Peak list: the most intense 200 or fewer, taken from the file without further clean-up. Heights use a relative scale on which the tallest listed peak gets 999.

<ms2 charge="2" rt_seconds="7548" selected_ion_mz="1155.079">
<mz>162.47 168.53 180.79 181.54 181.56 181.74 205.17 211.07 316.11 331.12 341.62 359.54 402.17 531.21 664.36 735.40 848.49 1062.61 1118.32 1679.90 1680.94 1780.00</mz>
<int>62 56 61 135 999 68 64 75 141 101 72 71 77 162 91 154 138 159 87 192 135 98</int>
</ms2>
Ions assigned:
  316.11 internal DAE
  331.12 b3
  402.17 b4
  531.21 b5
  664.36 y5
  735.40 y6
  848.49 y7
  1062.61 y9
  1679.90 y16
Likeliest peptide: SQDAEVGDGTTSVTLLAAE[+57.0215]FLK - speculative

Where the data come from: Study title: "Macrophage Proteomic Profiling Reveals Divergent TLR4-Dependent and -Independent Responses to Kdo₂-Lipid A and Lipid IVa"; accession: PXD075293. This sample is of Mus musculus origin. Immortalized mouse bone-marrow-derived macrophages were stimulated with hexa-acylated Kdo2-lipid A or tetra-acylated lipid IVa extracellularly, by transfection, or by Pam3CSK4 priming followed by transfection (non-canonical inflammasome stimulation), and profiled by label-free proteomics. These runs are a pilot comparing acyloxyacyl hydrolase (AOAH) knockout and wild-type macrophages under double stimulation with Kdo2-lipid A. The sample: strain: immortalized bone-marrow-derived macrophages (iBMDM); material: cells; genotype: wild type; treatment: Pam3CSK4 priming then transfected Kdo2-lipid A (double stimulation); time: 6 h priming then 24 h transfection. Peptides were generated by digestion with trypsin. Acquisition details: instrument LTQ Orbitrap Elite, fragmentation HCD.